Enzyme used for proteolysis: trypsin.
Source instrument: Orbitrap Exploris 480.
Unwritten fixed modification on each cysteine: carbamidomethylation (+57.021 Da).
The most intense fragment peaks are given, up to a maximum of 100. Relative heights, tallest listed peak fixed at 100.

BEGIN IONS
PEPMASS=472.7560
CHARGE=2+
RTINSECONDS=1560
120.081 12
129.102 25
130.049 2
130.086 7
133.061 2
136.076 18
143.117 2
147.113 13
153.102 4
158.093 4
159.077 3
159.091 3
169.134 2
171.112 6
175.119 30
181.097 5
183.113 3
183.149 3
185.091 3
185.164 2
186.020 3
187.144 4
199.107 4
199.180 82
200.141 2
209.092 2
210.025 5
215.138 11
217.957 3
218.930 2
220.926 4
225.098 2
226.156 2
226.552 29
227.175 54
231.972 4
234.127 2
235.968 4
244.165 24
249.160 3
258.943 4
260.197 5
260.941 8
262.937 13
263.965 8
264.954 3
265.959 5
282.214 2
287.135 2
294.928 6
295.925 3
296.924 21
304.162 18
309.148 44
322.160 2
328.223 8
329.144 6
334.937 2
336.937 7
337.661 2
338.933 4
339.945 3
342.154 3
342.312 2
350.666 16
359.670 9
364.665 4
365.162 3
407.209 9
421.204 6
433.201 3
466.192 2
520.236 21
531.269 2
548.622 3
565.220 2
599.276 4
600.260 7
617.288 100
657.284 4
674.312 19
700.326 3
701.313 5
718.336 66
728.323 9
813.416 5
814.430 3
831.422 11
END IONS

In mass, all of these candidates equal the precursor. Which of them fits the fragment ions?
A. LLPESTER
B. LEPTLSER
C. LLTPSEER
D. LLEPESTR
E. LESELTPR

Option C.

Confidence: very strong
Ions assigned: 617.288 -> y5; 199.180 -> a2; 718.336 -> y6; 227.175 -> b2; 309.148 -> y5(2+); 175.119 -> y1; 520.236 -> y4; 304.162 -> y2; 350.666 -> y6-18(2+); 215.138 -> LT internal; 831.422 -> y7; 359.670 -> y6(2+); 407.209 -> y7-18(2+); 328.223 -> b3; 600.260 -> y5-17; 171.112 -> TP-28 internal; 701.313 -> y6-17; 181.097 -> TP-18 internal; 813.416 -> y7-18; 199.107 -> TP internal; 187.144 -> LT-28 internal; 158.093 -> y1-17; 599.276 -> y5-18; 700.326 -> y6-18; 185.091 -> PS internal; 433.201 -> y3; 287.135 -> y2-17